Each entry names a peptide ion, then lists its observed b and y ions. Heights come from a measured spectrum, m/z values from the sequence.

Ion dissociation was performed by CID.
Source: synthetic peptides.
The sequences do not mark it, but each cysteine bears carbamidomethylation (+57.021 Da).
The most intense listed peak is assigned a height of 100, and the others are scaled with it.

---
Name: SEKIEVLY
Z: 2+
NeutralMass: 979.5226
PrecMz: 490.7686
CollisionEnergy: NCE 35
peaks:
- mz: 182.081
  intensity: 47
  ann: "y1"
- mz: 217.082
  intensity: 4
  ann: "b2"
- mz: 295.165
  intensity: 20
  ann: "y2"
- mz: 343.690
  intensity: 1
  ann: "b6^2+"
- mz: 345.177
  intensity: 2
  ann: "b3"
- mz: 394.234
  intensity: 4
  ann: "y3"
- mz: 400.232
  intensity: 19
  ann: "b7^2+"
- mz: 458.261
  intensity: 3
  ann: "b4"
- mz: 523.276
  intensity: 2
  ann: "y4"
- mz: 587.304
  intensity: 8
  ann: "b5"
- mz: 636.360
  intensity: 2
  ann: "y5"
- mz: 686.372
  intensity: 32
  ann: "b6"
- mz: 764.455
  intensity: 10
  ann: "y6"
- mz: 799.456
  intensity: 100
  ann: "b7"

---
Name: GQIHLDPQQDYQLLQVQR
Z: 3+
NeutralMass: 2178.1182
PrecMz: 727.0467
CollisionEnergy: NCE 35
peaks:
- mz: 303.178
  intensity: 14
  ann: "y2"
- mz: 332.674
  intensity: 2
  ann: "b6^2+"
- mz: 381.201
  intensity: 1
  ann: "b7^2+"
- mz: 402.246
  intensity: 30
  ann: "y3"
- mz: 436.230
  intensity: 2
  ann: "b4"
- mz: 442.769
  intensity: 3
  ann: "y7^2+"
- mz: 445.230
  intensity: 5
  ann: "b8^2+"
- mz: 509.259
  intensity: 11
  ann: "b9^2+"
- mz: 524.301
  intensity: 3
  ann: "y8^2+"
- mz: 530.305
  intensity: 55
  ann: "y4"
- mz: 549.314
  intensity: 4
  ann: "b5"
- mz: 566.773
  intensity: 7
  ann: "b10^2+"
- mz: 581.814
  intensity: 5
  ann: "y9^2+"
- mz: 643.389
  intensity: 43
  ann: "y5"
- mz: 645.844
  intensity: 7
  ann: "y10^2+"
- mz: 648.304
  intensity: 38
  ann: "b11^2+"
- mz: 664.341
  intensity: 18
  ann: "b6"
- mz: 709.873
  intensity: 12
  ann: "y11^2+"
- mz: 712.334
  intensity: 56
  ann: "b12^2+"
- mz: 756.473
  intensity: 24
  ann: "y6"
- mz: 758.399
  intensity: 17
  ann: "y12^2+"
- mz: 761.394
  intensity: 7
  ann: "b7"
- mz: 768.876
  intensity: 76
  ann: "b13^2+"
- mz: 815.913
  intensity: 5
  ann: "y13^2+"
- mz: 825.418
  intensity: 100
  ann: "b14^2+"
- mz: 872.455
  intensity: 4
  ann: "y14^2+"
- mz: 884.531
  intensity: 18
  ann: "y7"
- mz: 889.453
  intensity: 70
  ann: "b8"
- mz: 938.981
  intensity: 63
  ann: "b16^2+"
- mz: 940.984
  intensity: 4
  ann: "y15^2+"
- mz: 997.526
  intensity: 1
  ann: "y16^2+"
- mz: 1003.010
  intensity: 60
  ann: "b17^2+"
- mz: 1017.511
  intensity: 4
  ann: "b9"
- mz: 1047.595
  intensity: 6
  ann: "y8"
- mz: 1132.538
  intensity: 4
  ann: "b10"
- mz: 1162.621
  intensity: 5
  ann: "y9"
- mz: 1295.601
  intensity: 3
  ann: "b11"
- mz: 1423.660
  intensity: 1
  ann: "b12"

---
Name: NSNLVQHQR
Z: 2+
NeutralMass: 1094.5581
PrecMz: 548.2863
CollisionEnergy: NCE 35
peaks:
- mz: 175.119
  intensity: 11
  ann: "y1"
- mz: 202.082
  intensity: 20
  ann: "b2"
- mz: 284.651
  intensity: 4
  ann: "y4^2+"
- mz: 303.178
  intensity: 37
  ann: "y2"
- mz: 316.125
  intensity: 16
  ann: "b3"
- mz: 334.185
  intensity: 2
  ann: "y5^2+"
- mz: 397.201
  intensity: 2
  ann: "b7^2+"
- mz: 429.209
  intensity: 47
  ann: "b4"
- mz: 440.236
  intensity: 57
  ann: "y3"
- mz: 447.749
  intensity: 41
  ann: "y7^2+"
- mz: 461.230
  intensity: 8
  ann: "b8^2+"
- mz: 491.265
  intensity: 73
  ann: "y8^2+"
- mz: 528.278
  intensity: 24
  ann: "b5"
- mz: 568.295
  intensity: 100
  ann: "y4"
- mz: 656.336
  intensity: 6
  ann: "b6"
- mz: 667.363
  intensity: 90
  ann: "y5"
- mz: 780.448
  intensity: 27
  ann: "y6"
- mz: 793.395
  intensity: 21
  ann: "b7"
- mz: 894.490
  intensity: 17
  ann: "y7"
- mz: 921.454
  intensity: 18
  ann: "b8"
- mz: 981.522
  intensity: 3
  ann: "y8"